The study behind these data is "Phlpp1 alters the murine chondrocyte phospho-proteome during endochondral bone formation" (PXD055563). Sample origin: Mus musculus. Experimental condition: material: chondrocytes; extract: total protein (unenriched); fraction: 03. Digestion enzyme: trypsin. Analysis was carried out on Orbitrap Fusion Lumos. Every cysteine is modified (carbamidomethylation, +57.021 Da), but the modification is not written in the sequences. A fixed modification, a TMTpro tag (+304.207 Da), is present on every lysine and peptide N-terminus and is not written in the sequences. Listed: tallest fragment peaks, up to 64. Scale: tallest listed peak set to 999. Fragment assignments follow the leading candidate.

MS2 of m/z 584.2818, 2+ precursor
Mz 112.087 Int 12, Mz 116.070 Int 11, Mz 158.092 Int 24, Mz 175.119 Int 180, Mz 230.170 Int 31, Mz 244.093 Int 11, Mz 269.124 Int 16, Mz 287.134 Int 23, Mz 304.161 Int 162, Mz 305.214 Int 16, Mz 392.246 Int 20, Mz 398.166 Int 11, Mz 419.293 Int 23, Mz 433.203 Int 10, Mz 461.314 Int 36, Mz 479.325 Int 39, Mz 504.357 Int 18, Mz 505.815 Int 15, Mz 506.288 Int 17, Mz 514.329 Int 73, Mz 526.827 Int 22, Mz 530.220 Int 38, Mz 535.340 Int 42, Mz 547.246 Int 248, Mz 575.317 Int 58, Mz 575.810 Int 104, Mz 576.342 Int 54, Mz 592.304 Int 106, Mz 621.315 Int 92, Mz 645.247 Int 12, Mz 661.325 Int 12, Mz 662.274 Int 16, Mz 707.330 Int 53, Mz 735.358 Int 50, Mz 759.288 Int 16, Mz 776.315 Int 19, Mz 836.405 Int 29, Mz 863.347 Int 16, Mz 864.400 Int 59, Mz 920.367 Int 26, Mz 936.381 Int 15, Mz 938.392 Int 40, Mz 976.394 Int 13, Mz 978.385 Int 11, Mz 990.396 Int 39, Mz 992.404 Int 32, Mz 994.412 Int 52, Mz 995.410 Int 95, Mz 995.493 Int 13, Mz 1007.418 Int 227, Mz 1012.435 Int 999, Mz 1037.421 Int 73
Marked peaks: 175.119 -> y1 +R; 304.161 -> y2 +E; 433.203 -> y3 +E; 547.246 -> y4 +N; 662.274 -> y5 +D; 776.315 -> y6 +N; 392.246 -> b1 +S; 506.288 -> b2 +N; 621.315 -> b3 +D; 735.358 -> b4 +N; 864.400 -> b5 +E; 158.092 -> y1-NH3; 287.134 -> y2-NH3; 530.220 -> y4-NH3; 645.247 -> y5-NH3; 759.288 -> y6-NH3; 836.405 -> a5; 112.087 -> immonium R-NH3; 305.214 -> whole tag
Putative IDs: {"SNDNEER": "99%"}
Modifications: only the fixed ones | Formula: C39[13C]7H75N13[15N]2O20 | Calculated mass: 1166.5488 Da | Explained intensity: 30% | Bond coverage: 6 of 6 | Protein match: Sister chromatid cohesion protein PDS5 homolog B (Pds5b, Q4VA53) | Species: Mus musculus | Measured neutral mass: 1166.549 Da | Order not shown by the fragments: none